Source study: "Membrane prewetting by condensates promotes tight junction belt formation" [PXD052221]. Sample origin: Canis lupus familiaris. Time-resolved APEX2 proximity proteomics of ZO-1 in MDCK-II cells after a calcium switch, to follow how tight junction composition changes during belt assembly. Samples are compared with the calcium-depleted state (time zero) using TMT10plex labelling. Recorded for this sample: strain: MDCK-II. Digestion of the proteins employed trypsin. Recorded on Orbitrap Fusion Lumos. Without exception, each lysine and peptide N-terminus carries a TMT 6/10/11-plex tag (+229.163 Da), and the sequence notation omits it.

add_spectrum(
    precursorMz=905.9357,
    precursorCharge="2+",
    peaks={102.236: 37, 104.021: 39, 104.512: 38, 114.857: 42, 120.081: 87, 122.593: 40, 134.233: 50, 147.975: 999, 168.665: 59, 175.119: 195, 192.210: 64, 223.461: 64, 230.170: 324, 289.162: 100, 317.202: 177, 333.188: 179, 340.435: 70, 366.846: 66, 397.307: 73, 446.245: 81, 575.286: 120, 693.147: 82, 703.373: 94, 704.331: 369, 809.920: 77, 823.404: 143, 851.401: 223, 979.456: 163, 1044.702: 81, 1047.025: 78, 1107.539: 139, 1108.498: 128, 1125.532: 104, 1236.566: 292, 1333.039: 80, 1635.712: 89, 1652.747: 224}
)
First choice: SEEEFQEQLESAR
Certainty: 0.99
Modified residues: only the fixed ones; Calculated mass: 1809.8584 Da; Share of listed intensity explained: 52%; Taxon: Canis lupus; Order not fixed by the main ion series: L9-E10, S11-A12
Peak identities:
* 175.119 = y1
* 333.188 = y3
* 703.373 = y6
* 1107.539 = y9
* 317.202 = b1
* 446.245 = b2
* 575.286 = b3
* 704.331 = b4
* 851.401 = b5
* 979.456 = b6
* 1108.498 = b7
* 1236.566 = b8
* 823.404 = a5
* 120.081 = Imm-F
* 230.170 = intact tag